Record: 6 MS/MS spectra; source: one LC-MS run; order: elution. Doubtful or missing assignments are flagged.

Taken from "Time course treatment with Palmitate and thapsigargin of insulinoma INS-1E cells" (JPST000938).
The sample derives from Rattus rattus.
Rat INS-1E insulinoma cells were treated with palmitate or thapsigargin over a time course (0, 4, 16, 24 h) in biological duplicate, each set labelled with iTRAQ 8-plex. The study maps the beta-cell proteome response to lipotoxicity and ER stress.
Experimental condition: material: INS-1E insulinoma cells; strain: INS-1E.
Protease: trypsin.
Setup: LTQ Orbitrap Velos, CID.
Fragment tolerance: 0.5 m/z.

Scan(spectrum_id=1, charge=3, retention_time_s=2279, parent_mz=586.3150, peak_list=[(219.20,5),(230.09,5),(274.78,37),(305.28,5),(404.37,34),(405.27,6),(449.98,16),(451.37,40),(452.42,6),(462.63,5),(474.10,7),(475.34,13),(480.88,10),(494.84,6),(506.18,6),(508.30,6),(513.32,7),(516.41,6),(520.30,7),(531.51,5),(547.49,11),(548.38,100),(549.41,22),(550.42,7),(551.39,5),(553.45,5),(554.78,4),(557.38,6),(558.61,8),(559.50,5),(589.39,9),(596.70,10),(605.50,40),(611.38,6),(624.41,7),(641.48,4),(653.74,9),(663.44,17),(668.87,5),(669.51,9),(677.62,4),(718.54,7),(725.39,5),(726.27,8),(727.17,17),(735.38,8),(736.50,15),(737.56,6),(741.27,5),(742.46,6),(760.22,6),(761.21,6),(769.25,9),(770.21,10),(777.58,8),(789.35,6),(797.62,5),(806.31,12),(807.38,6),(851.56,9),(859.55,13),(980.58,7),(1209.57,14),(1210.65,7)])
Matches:
  [+304.2054]-VANFDENDPK[+304.2054] (confidence 99%)
Mods: an iTRAQ 8-plex tag on the N-terminus and an iTRAQ 8-plex tag on K10; Error: -1.2 ppm; Cleavages seen: 9 of 9; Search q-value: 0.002; From protein: Rab GDP dissociation inhibitor alpha (Gdi1, P50398); Observed mass: 1755.923 Da; Specificity: one end was not made by the enzyme; Order not fixed by the main ion series: none
Fragment assignments: 451.37: y(1) | 548.38: y(2) | 274.78: y(2)²⁺ | 663.44: y(3) | 777.58: y(4) | 677.62: y(9)²⁺ | 404.37: b(1) | 475.34: b(2) | 589.39: b(3) | 736.50: b(4) | 851.56: b(5) | 980.58: b(6) | 1209.57: b(8) | 605.50: b(8)²⁺ | 653.74: b(9)²⁺ | 718.54: b(4)-H2O | 405.27: b(1) M+1 | 452.42: y(1) M+1 | 549.41: y(2) M+1 | 737.56: b(4) M+1 | 1210.65: b(8) M+1

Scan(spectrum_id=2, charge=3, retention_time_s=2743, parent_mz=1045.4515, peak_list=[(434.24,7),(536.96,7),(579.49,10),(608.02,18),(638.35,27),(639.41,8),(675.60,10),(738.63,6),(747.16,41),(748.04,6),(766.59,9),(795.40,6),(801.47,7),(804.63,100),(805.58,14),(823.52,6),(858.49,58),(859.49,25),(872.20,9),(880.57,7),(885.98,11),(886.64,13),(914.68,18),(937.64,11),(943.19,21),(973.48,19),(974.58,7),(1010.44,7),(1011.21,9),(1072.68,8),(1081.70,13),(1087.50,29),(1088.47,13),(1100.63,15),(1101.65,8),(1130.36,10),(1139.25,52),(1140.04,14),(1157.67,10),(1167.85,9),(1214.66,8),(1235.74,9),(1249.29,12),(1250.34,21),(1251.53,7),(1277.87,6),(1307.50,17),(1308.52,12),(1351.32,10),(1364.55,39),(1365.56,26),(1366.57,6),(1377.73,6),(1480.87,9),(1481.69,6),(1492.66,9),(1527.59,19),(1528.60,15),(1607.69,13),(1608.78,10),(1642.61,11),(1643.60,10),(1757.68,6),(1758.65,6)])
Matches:
  [+304.2054]-R[+14.0157]GAYGGGYGGYDDYGGYNDGYGFGSDR (confidence 85%)
  something unlisted (confidence 15%)
Mods: an iTRAQ 8-plex tag on the N-terminus and methylation on R1; Error: -1.7 ppm; Cleavages seen: 21 of 26; From protein: Heterogeneous nuclear ribonucleoprotein H2 (Hnrnph2, Q6AY09); Observed mass: 3133.333 Da; Order not fixed by the main ion series: R1-Y4, G24-D26
Fragment assignments: 434.24: y(4) | 638.35: y(6) | 801.47: y(7) | 858.49: y(8) | 973.48: y(9) | 1087.50: y(10) | 1307.50: y(12) | 1364.55: y(13) | 1527.59: y(14) | 1642.61: y(15) | 1757.68: y(16) | 766.59: b(4) | 823.52: b(5) | 880.57: b(6) | 937.64: b(7) | 1100.63: b(8) | 1157.67: b(9) | 579.49: b(9)²⁺ | 1214.66: b(10) | 608.02: b(10)²⁺ | 1377.73: b(11) | 1492.66: b(12) | 747.16: b(12)²⁺ | 1607.69: b(13) | 804.63: b(13)²⁺ | 885.98: b(14)²⁺ | 914.68: b(15)²⁺ | 943.19: b(16)²⁺ | 1081.70: b(18)²⁺ | 1139.25: b(19)²⁺ | 1167.85: b(20)²⁺ | 1249.29: b(21)²⁺ | 1277.87: b(22)²⁺ | 1351.32: b(23)²⁺ | 1480.87: b(26)²⁺ | 795.40: b(13)-H2O²⁺ | 639.41: y(6) M+1 | 859.49: y(8) M+1 | 974.58: y(9) M+1 | 1088.47: y(10) M+1 | 1101.65: b(8) M+1 | 1308.52: y(12) M+1 | 1365.56: y(13) M+1 | 1528.60: y(14) M+1 | 1608.78: b(13) M+1 | 1643.60: y(15) M+1 | 1758.65: y(16) M+1

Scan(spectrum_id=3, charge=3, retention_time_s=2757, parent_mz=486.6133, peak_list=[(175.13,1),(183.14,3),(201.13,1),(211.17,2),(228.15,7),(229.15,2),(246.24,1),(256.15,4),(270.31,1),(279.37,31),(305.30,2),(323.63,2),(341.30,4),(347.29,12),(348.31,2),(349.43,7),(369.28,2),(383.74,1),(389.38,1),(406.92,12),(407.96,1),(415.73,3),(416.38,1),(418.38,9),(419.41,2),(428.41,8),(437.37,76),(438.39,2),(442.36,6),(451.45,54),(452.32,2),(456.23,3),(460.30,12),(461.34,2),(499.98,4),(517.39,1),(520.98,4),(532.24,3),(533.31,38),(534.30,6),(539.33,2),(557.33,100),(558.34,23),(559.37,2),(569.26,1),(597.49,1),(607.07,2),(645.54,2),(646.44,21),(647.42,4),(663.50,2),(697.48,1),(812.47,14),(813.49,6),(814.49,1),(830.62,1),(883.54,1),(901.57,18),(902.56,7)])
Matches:
  [+304.2054]-LDIDS[-18.0106]APITAR (confidence 75%)
  [+304.2054]-LDID[-18.0106]SAPITAR (confidence 15%)
These differ only in where the modification sits.
Observed mass: 1456.818 Da
Fragment assignments for the leading candidate: 347.29: y(3) | 460.30: y(4) | 557.33: y(5) | 279.37: y(5)²⁺ | 349.43: y(7)²⁺ | 812.47: y(8) | 520.98: y(10)²⁺ | 418.38: b(1) | 533.31: b(2) | 646.44: b(3) | 415.73: b(5)²⁺ | 901.57: b(6) | 451.45: b(6)²⁺ | 499.98: b(7)²⁺ | 228.15: y(2)-H2O | 406.92: y(8)²⁺ or b(5)-H2O²⁺ | 419.41: b(1) M+1 | 461.34: y(4) M+1 | 534.30: b(2) M+1 | 558.34: y(5) M+1 | 647.42: b(3) M+1 | 813.49: y(8) M+1 | 902.56: b(6) M+1

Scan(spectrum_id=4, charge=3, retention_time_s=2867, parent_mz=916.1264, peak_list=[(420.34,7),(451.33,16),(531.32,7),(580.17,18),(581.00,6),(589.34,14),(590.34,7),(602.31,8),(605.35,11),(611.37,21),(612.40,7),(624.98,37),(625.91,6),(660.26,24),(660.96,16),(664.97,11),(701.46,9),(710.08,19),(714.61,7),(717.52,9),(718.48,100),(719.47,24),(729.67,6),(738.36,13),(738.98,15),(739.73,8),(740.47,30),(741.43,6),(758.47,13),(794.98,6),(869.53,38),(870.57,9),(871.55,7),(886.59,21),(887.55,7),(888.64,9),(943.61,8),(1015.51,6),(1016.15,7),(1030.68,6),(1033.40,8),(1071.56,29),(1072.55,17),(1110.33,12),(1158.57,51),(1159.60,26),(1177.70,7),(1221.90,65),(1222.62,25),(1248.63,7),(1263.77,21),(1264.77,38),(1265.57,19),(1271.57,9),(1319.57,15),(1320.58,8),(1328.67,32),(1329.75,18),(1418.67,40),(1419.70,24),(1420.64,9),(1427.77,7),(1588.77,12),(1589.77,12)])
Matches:
  [+304.2054]-DANLPAGSM[+15.9949]AAVGLSW[+15.9949]EEC[+57.0215]K[+304.2054] (confidence 75%)
  something unlisted (confidence 25%)
Observed mass: 2745.357 Da
Fragment assignments: 451.33: y(1) | 611.37: y(2) | 740.47: y(3) | 869.53: y(4) | 1071.56: y(5) | 1158.57: y(6) | 1271.57: y(7) | 1328.67: y(8) | 664.97: y(8)²⁺ | 1427.77: y(9) | 714.61: y(9)²⁺ | 420.34: b(1) | 605.35: b(3) | 718.48: b(4) | 886.59: b(6) | 943.61: b(7) | 1030.68: b(8) | 1177.70: b(9) | 589.34: b(9)²⁺ | 1248.63: b(10) | 624.98: b(10)²⁺ | 1319.57: b(11) | 660.26: b(11)²⁺ | 1418.67: b(12) | 710.08: b(12)²⁺ | 738.36: b(13)²⁺ | 1588.77: b(14) | 794.98: b(14)²⁺ | 701.46: b(4)-NH3 | 612.40: y(2) M+1 | 719.47: b(4) M+1 | 741.43: y(3) M+1 | 870.57: y(4) M+1 | 887.55: b(6) M+1 | 1072.55: y(5) M+1 | 1320.58: b(11) M+1 | 1329.75: y(8) M+1 | 1419.70: b(12) M+1 | 1589.77: b(14) M+1

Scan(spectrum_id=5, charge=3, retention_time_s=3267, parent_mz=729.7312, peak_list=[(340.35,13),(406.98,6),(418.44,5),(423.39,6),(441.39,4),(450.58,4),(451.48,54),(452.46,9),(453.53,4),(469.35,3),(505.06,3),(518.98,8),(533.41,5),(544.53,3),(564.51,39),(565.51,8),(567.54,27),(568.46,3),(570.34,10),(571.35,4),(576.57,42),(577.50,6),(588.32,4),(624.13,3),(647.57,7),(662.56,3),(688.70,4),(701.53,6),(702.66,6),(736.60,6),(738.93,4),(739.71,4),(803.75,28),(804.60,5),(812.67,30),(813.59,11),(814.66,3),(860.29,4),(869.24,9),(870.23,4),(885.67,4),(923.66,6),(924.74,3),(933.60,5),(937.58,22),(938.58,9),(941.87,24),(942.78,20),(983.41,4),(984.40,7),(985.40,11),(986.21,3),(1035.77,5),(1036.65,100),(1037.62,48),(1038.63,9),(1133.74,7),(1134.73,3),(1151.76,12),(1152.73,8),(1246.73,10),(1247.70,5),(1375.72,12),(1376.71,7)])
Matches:
  [+304.2054]-LDEGW[+31.9898]VPLETM[+15.9949]IK[+304.2054] (confidence 85%)
  something unlisted (confidence 15%)
Mods: an iTRAQ 8-plex tag on the N-terminus, dioxidation on W5, oxidation on M11 and an iTRAQ 8-plex tag on K13; Error: -1.7 ppm; Cleavages seen: 10 of 12; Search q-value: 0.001; From protein: Lupus La protein homolog (Ssb, P38656); Observed mass: 2186.172 Da; Order not fixed by the main ion series: G4-W5, T10-M11
Fragment assignments: 451.48: y(1) | 564.51: y(2) | 406.98: y(4)²⁺ | 1151.76: y(7) | 576.57: y(7)²⁺ | 885.67: y(12)²⁺ | 418.44: b(1) | 533.41: b(2) | 662.56: b(3) | 937.58: b(5) | 1036.65: b(6) | 1133.74: b(7) | 1246.73: b(8) | 624.13: b(8)²⁺ | 1375.72: b(9) | 869.24: b(12)²⁺ | 923.66: y(5)-H2O | 701.53: b(4)-H2O | 803.75: b(11)-H2O²⁺ | 567.54: b(7)²⁺ or y(7)-H2O²⁺ | 812.67: y(4) or b(11)²⁺ | 452.46: y(1) M+1 | 565.51: y(2) M+1 | 924.74: y(5)-H2O M+1 | 938.58: b(5) M+1 | 1037.62: b(6) M+1 | 1152.73: y(7) M+1 | 1247.70: b(8) M+1 | 1376.71: b(9) M+1

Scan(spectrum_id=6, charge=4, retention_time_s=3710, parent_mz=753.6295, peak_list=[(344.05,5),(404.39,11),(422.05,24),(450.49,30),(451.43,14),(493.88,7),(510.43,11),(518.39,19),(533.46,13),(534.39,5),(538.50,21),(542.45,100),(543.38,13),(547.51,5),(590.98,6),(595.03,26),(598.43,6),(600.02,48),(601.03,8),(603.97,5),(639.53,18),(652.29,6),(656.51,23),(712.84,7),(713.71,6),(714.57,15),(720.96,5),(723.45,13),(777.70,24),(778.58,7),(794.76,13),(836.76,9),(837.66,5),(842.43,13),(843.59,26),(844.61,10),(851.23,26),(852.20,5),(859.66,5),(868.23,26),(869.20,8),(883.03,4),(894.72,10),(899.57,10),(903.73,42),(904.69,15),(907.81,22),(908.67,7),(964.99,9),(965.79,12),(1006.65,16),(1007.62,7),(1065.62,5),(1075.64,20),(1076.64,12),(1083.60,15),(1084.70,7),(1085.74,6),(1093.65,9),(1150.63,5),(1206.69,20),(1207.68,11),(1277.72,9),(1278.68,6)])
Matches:
  [+304.2054]-VNPVEYSIAM[+15.9949]EFLDPSGPMM[+31.9898]K[+304.2054] (confidence 45%)
  [+304.2054]-VNPVEYSIAM[+15.9949]EFLDPSGPM[+31.9898]MK[+304.2054] (confidence 40%)
These differ only in where the modification sits.
From protein: Sphingomyelin phosphodiesterase 4 (Smpd4, A0A8I6B4V4); Observed mass: 3010.489 Da
Fragment assignments for the leading candidate: 451.43: y(1) | 842.43: y(4) | 422.05: y(4)²⁺ | 899.57: y(5) | 450.49: y(5)²⁺ | 493.88: y(6)²⁺ | 1083.60: y(7) | 542.45: y(7)²⁺ | 600.02: y(8)²⁺ | 656.51: y(9)²⁺ | 794.76: y(11)²⁺ | 868.23: y(12)²⁺ | 903.73: y(13)²⁺ | 404.39: b(1) | 518.39: b(2) | 714.57: b(4) | 843.59: b(5) | 1006.65: b(6) | 1093.65: b(7) | 1206.69: b(8) | 1277.72: b(9) | 777.70: b(11)²⁺ | 851.23: b(12)²⁺ | 907.81: b(13)²⁺ | 964.99: b(14)²⁺ | 720.96: y(10)-H2O²⁺ | 598.43: b(3)-NH3 | 1075.64: b(7)-H2O | 844.61: b(5) M+1 | 1007.62: b(6) M+1 | 1084.70: y(7) M+1 | 1207.68: b(8) M+1 | 1278.68: b(9) M+1